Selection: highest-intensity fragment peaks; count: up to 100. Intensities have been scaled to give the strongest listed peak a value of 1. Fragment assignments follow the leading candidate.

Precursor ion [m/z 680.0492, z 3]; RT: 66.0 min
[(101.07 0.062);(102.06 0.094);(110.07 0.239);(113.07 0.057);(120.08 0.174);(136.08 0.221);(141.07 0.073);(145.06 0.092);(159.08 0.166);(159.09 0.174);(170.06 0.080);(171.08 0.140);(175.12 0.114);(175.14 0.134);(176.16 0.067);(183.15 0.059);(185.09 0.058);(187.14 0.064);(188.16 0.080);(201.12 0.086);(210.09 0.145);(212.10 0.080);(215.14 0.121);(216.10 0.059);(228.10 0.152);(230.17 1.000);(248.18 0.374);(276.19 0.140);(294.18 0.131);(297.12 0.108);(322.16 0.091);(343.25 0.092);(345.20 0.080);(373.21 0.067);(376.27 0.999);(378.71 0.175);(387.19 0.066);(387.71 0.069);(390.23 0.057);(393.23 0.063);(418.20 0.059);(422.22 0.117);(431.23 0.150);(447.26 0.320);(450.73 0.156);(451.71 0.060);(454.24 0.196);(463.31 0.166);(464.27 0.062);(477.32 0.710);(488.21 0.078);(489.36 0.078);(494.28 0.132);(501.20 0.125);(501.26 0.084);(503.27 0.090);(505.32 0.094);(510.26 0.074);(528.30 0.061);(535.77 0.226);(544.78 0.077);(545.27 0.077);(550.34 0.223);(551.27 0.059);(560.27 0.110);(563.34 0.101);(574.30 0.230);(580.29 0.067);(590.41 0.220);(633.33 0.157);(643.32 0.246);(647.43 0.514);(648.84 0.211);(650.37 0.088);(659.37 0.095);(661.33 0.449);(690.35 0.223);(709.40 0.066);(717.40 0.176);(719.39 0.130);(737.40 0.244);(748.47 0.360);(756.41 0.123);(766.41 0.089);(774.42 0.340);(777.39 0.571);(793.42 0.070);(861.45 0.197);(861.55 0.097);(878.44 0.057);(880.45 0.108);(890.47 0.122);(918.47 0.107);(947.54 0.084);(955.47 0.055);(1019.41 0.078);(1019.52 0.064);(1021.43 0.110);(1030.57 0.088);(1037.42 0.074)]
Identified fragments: 230.17 = intact tag, 345.20 = b1, 373.21 = int. TSAL, 376.27 = y1, 477.32 = y2, 503.27 = b3, 574.30 = b4, 590.41 = y3, 643.32 = b5-H2O, 647.43 = y4, 661.33 = b5, 748.47 = y5, 756.41 = b6-H2O, 774.42 = b6, 861.45 = b7, 861.55 = y6, 918.47 = b8, 1019.52 = b9
ID: [TMT6plex]-DASASLSGTSALTGLTK[TMT6plex] - very high
Elemental formula: C81[13C]8H154N20[15N]2O31
Precursor error: -5.0 ppm
Intensity explained: 37%
Backbone bonds with an ion: 14 of 16
Protein match: Integrator complex subunit 1 (Ints1, Q6P4S8)

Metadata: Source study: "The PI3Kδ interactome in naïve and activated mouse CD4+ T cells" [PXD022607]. Organism: Mus musculus. Conditions of this sample: material: CD4+ T cell blasts; extract: streptavidin affinity purification; mixed: p110δ-AviTag vs control pull-down, unstimulated vs TCR-stimulated. Protein digestion was performed with trypsin. The fragmentation method was HCD, and the measurements were made on Q Exactive Plus.